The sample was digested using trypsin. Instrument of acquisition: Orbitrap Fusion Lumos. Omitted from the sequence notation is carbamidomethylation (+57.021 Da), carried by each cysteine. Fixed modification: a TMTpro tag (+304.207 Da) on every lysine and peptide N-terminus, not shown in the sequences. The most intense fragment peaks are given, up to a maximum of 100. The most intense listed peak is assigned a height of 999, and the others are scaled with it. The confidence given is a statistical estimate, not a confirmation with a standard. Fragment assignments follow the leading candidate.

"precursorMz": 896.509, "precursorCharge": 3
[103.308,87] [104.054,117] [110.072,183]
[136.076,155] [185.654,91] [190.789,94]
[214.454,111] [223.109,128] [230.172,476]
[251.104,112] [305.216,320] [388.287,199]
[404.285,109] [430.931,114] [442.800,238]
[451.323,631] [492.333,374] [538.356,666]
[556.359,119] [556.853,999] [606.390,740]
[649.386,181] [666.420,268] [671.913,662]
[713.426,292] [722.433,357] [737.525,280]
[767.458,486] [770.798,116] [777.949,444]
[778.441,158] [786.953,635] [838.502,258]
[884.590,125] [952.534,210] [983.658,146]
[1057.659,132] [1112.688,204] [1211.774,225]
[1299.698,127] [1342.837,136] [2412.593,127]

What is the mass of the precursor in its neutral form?
That works out to 2686.505 Da: (m/z − 1.00728) × 3.

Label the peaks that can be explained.
| m/z | ion |
|---|---|
| 556.853 | b4^2+ |
| 606.390 | b5^2+ |
| 538.356 | y2 |
| 671.913 | b6^2+ |
| 786.953 | b8^2+ |
| 451.323 | y1 |
| 767.458 | y4 |
| 777.949 | b8-H2O^2+ |
| 492.333 | b3^2+ |
| 722.433 | b7^2+ |
| 305.216 | intact tag |
| 713.426 | b7-H2O^2+ |
| 737.525 | b1 |
| 666.420 | y3 |
| 838.502 | y5 |
| 442.800 | b2^2+ |
| 1211.774 | b5 |
| 952.534 | y6 |
| 1112.688 | b4 |
| 649.386 | y3-NH3 |
| 778.441 | b8-NH3^2+ |
| 136.076 | Y immonium |
| 983.658 | b3 |
| 884.590 | b2 |
| 104.054 | M immonium |

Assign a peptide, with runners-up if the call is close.
KFVEVMTEYNATQSK, high, 99%

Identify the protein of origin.
Syntaxin-1B (Stx1b, P61264), residues 125 to 139.

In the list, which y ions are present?
y1, y2, y3, y4, y5 and y6.

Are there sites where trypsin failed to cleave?
1, on the C-terminal side of K1.

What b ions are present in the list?
b1, b2, b3, b4, b5, b6, b7 and b8.